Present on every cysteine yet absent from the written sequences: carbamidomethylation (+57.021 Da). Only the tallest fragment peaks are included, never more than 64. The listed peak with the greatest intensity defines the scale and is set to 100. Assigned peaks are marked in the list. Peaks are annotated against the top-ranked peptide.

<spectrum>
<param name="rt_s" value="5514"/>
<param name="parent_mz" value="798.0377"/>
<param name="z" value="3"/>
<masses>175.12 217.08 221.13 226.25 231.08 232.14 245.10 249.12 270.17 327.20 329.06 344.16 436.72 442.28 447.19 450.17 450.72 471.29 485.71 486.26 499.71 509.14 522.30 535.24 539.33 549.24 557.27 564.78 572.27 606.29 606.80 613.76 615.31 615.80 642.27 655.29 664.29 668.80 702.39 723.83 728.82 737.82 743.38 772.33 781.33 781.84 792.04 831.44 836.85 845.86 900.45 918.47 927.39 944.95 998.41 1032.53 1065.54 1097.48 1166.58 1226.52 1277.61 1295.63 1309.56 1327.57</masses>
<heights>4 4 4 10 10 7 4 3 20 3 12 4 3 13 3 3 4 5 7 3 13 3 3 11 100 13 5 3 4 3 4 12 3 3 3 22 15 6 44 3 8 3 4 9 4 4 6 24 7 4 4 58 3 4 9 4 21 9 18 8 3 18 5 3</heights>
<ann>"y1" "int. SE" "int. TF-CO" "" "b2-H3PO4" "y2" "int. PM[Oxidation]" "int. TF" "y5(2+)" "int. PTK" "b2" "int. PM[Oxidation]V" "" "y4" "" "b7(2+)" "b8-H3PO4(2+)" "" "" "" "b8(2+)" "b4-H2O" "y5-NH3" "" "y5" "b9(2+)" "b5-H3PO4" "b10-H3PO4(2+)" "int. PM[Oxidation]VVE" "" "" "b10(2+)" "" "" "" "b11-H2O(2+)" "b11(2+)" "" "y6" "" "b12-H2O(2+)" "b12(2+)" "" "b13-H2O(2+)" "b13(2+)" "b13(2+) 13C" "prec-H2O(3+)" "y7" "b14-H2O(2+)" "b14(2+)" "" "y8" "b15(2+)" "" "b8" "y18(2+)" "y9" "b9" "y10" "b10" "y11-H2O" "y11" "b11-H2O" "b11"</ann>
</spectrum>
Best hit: M[Oxidation]T[Phospho]PTKPM[Oxidation]VVETFSEYPPLGR (99%)
Mods: oxidation on M1, phosphorylation on T2 and oxidation on M7
Formula: C103H163N24O35PS2
Mass error: +0.9 ppm
Share of listed intensity explained: 88%
Backbone bonds with an ion: 13 of 19
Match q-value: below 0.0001
Measured neutral mass: 2391.091 Da
Order not fixed by the main ion series: M1-T2, P3-M7, P17-L18

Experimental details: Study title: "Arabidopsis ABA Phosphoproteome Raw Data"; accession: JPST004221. The material is from Arabidopsis thaliana. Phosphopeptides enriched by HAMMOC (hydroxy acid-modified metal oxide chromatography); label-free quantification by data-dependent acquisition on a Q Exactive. Conditions of this sample: strain: Col-0; genotype: wild type; material: shoot; treatment: abscisic acid (ABA); dose: 50 µM; time: 90 min; extract: phosphopeptide enrichment (HAMMOC). Enzyme used for proteolysis: trypsin. Spectra from Q Exactive, fragmentation method HCD.